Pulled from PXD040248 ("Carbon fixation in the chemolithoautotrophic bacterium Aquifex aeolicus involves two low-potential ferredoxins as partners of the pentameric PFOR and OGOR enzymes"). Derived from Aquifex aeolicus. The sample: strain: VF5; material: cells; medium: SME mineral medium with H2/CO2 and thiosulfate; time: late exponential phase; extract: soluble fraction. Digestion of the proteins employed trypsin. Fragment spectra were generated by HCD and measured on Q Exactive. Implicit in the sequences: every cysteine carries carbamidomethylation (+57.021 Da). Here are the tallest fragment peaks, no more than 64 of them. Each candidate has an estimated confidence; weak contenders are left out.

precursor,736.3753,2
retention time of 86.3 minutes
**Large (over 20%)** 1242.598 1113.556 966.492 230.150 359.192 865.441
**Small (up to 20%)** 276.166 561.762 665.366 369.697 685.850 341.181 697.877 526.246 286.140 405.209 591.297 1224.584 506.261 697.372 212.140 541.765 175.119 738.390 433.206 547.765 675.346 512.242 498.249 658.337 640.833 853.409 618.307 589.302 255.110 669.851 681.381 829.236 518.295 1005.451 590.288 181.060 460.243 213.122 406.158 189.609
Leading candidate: TKEFTEAFLETR
How sure: very high
Modifications: none; Molecular formula: C66H102N16O22; Mass error: +0.4 ppm; Backbone bonds with an ion: 10 of 11; From protein: Soluble hydrogenase small subunit (shyS, O67529); Residues: 36-47; Taxon: Aquifex aeolicus; Precursor neutral mass: 1470.736 Da
Peak identities:
175.119  y(1) +R
276.166  y(2) +T
405.209  y(3) +E
518.295  y(4) +L
665.366  y(5) +F
865.441  y(7) +EA
966.492  y(8) +T
1113.556  y(9) +F
1242.598  y(10) +E
685.850  y(11) 2+ +K
230.150  b(2) +TK
359.192  b(3) +E
506.261  b(4) +F
1224.584  y(10)-H2O
212.140  b(2)-H2O
213.122  b(2)-NH3
341.181  b(3)-H2O
589.302  b(5)-H2O